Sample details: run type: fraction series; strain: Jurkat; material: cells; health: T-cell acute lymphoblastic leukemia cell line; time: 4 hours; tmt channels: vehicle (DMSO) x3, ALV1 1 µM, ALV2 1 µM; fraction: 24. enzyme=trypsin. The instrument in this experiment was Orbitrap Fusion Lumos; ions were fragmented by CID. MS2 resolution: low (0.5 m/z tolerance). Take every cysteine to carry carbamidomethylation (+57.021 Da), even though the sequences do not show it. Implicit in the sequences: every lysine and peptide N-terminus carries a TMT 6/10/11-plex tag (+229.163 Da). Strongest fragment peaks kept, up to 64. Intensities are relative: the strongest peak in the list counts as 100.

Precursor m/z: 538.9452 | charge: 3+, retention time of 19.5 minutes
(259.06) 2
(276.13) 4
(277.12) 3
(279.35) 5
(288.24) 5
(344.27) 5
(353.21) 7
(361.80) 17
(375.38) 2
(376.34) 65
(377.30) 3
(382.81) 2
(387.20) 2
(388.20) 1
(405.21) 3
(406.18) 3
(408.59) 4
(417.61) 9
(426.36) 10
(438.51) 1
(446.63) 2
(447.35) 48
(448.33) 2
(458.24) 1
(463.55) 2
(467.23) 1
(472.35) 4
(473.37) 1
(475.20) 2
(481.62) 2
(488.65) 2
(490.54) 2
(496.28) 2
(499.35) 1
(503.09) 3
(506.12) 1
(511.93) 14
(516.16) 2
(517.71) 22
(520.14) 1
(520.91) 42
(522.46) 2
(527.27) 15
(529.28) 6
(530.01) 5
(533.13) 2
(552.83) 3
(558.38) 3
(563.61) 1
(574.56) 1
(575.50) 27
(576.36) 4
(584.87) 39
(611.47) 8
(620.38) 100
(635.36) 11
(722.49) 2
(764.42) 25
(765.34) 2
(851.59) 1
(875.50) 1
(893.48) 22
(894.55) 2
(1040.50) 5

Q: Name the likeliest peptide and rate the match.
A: QNYEEM(+15.99)QAK
Conf.: confident

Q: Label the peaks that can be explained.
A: [(288.24, "y3(2+)"), (361.80, "y4(2+)"), (376.34, "y1"), (377.30, "y1 isotope"), (382.81, "b4(2+)"), (417.61, "y5-18(2+) or y5-17(2+)"), (426.36, "y5(2+)"), (447.35, "y2"), (448.33, "y2 isotope"), (472.35, "b2"), (473.37, "b2 isotope"), (511.93, "b6-18(2+)"), (520.91, "b6(2+)"), (558.38, "y3-17"), (575.50, "y3"), (576.36, "y3 isotope"), (584.87, "b7(2+)"), (611.47, "b8-18(2+)"), (620.38, "b8(2+)"), (635.36, "b3"), (722.49, "y4"), (764.42, "b4"), (765.34, "b4 isotope"), (893.48, "b5"), (894.55, "b5 isotope"), (1040.50, "b6")]

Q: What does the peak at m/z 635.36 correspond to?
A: What appears at m/z 635.36 is b3, namely the first 3 residues (QNY), charge 1+.

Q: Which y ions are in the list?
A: y1, y2, y3, y4 and y5.

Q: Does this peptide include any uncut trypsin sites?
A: No.